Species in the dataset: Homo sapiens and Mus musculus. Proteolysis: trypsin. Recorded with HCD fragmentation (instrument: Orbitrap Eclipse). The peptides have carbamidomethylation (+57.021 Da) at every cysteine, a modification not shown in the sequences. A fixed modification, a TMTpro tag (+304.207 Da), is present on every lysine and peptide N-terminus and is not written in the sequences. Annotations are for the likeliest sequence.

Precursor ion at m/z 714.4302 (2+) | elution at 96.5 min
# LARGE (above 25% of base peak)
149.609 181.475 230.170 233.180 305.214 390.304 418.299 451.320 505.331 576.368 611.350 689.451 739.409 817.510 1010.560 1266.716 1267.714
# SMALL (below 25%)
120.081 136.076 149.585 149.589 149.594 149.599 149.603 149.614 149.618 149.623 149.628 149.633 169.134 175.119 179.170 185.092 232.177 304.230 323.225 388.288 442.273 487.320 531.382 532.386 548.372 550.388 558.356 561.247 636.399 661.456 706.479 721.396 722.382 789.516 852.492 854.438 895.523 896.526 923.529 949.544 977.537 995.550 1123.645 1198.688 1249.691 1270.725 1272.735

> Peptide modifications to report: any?
None.

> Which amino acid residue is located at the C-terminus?
K = lysine.

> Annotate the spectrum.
{"whole tag": 305.214, "a1": 390.304, "b1": 418.299, "y1": 451.320, "b2-H2O": 487.320, "b2": 505.331, "a3": 548.372, "b3-H2O": 558.356, "b3": 576.368, "y2": 611.350, "a4": 661.456, "b4": 689.451, "y3-H2O": 721.396, "y3-NH3": 722.382, "y3": 739.409, "a5": 789.516, "b5": 817.510, "y4": 852.492, "y5": 923.529, "a6": 949.544, "b6": 977.537, "y6": 1010.560}

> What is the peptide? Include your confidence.
  ISALQCK (firm, 99%)